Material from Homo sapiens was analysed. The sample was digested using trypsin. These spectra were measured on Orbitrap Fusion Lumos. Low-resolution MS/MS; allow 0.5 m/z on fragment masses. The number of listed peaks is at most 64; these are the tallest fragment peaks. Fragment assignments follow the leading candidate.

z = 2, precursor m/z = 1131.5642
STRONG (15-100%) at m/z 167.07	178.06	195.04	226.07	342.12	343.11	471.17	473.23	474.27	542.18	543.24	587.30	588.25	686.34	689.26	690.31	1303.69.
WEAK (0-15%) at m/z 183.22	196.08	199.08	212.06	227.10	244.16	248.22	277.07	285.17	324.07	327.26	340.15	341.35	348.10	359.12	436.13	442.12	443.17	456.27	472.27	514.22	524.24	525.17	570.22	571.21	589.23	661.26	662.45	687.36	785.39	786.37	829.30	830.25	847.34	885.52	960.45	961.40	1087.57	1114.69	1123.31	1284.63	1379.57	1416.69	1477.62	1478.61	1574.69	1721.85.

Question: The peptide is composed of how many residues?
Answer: The peptide is 21 residues long.

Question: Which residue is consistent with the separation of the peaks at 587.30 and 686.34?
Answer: Spacing 99.04 -> valine (V), residue mass 99.07.

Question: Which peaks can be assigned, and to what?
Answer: 248.22 -> y2 +TK, 473.23 -> y4 +PQ, 587.30 -> y5 +N, 686.34 -> y6 +V, 785.39 -> y7 +V, 195.04 -> b2 +GH, 342.12 -> b3 +F, 471.17 -> b4 +E, 542.18 -> b5 +A, 689.26 -> b6 +F, 847.34 -> b8 +GT, 960.45 -> b9 +L, 1477.62 -> b14, 359.12 -> y3-NH3, 456.27 -> y4-NH3, 570.22 -> y5-NH3, 1284.63 -> y12-H2O, 178.06 -> b2-NH3, 324.07 -> b3-H2O, 524.24 -> b5-H2O, 829.30 -> b8-H2O, 167.07 -> a2, 443.17 -> a4, 514.22 -> a5, 661.26 -> a6, 472.27 -> b4 iso1, 474.27 -> y4 iso1, 687.36 -> y6 iso1, 1478.61 -> b14 iso1

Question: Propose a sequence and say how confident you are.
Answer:
1) GHFEAFGTLTDCVVVVNPQTK (very strong)